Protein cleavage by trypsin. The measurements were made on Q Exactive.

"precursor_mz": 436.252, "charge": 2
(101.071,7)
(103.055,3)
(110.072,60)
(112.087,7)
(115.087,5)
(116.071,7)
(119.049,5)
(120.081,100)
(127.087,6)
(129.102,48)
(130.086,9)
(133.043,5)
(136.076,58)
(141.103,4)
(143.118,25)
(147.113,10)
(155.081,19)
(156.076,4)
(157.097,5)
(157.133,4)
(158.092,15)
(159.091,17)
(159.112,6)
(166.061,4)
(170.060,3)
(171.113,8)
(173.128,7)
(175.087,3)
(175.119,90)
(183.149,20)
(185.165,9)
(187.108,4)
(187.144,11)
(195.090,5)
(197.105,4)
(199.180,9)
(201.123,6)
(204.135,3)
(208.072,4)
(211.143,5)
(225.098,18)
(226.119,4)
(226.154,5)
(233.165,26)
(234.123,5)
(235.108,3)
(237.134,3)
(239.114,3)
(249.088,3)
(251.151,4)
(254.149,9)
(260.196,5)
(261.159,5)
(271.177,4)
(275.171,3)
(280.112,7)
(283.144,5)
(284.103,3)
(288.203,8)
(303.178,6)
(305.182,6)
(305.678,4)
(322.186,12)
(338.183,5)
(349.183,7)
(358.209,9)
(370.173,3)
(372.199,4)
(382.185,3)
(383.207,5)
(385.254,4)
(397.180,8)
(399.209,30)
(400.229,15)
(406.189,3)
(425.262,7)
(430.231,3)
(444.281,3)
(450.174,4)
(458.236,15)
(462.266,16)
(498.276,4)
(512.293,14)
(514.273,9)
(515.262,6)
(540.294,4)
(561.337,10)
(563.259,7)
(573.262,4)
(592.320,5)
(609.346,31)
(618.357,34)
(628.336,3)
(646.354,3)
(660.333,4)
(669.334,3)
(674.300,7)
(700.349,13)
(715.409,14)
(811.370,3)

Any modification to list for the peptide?
No modifications to list.

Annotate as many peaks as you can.
Imm-R-NH3 at 112.087 | a2 at 129.102 | b2 at 157.097 | y1-NH3 at 158.092 | y1 at 175.119 | a3 at 226.154 | b3 at 254.149 | y3 at 349.183 | y7++ at 358.209 | y4 at 462.266 | y5 at 561.337 | y6 at 618.357 | y7 at 715.409

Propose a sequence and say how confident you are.
GVPGVISSR
Match confidence: 0.99

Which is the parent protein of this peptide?
tRNA 4-demethylwyosine synthase (AdoMet-dependent) (NCU16769, V5IN64), residues 507 to 515.

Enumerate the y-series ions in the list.
y1, y3, y4, y5, y6 and y7.

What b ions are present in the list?
b2 and b3.